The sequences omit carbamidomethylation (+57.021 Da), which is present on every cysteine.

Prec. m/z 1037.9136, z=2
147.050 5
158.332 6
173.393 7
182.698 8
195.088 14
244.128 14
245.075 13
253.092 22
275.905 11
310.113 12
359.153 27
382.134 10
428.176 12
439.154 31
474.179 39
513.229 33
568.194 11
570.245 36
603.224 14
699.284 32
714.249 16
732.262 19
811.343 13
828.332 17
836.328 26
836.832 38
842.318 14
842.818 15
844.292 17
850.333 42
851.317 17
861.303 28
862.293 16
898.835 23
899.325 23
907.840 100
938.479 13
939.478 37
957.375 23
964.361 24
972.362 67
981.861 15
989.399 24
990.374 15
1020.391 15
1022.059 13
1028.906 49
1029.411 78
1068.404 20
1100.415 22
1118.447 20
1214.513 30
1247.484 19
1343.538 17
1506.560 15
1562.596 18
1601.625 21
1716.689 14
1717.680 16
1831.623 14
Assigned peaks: int(GH) = 195.088, b2 = 244.128, int(DE) = 245.075, int(HD) = 253.092, int(GHD) = 310.113, b3 = 359.153, int(HDE) = 382.134, int(EGHD) = 439.154, b4 = 474.179, y4 = 513.229, y5 = 570.245, b5 = 603.224, y6 = 699.284, b6-H2O = 714.249, b6 = 732.262, y7 = 828.332, b7-NH3 = 844.292, b14²⁺ = 850.333, b7 = 861.303, b15-H2O²⁺ = 898.835, b15-NH3²⁺ = 899.325, b15²⁺ = 907.840, y8 = 957.375, b16²⁺ = 972.362, b8 = 989.399, p-H2O²⁺ = 1028.906, p-NH3²⁺ = 1029.411, y9-H2O = 1068.404, b9-H2O = 1100.415, b9 = 1118.447, y10 = 1214.513, b10 = 1247.484, y11 = 1343.538, b13 = 1562.596, y13 = 1601.625, y14 = 1716.689, y14 M+1 = 1717.680
Rank 1: KDDDEEEKEEEEGHDEL
Chance of being right: 0.99
Not ruled out: none found
Chemical formula: C82H123N21O42 | Error: -0.4 ppm | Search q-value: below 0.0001 | Measured neutral mass: 2073.813 Da | Order taken from the database: K1-D2

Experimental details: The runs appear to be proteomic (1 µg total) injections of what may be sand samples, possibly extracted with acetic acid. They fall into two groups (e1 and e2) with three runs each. Digestion enzyme: trypsin. Fragmentation technique: HCD.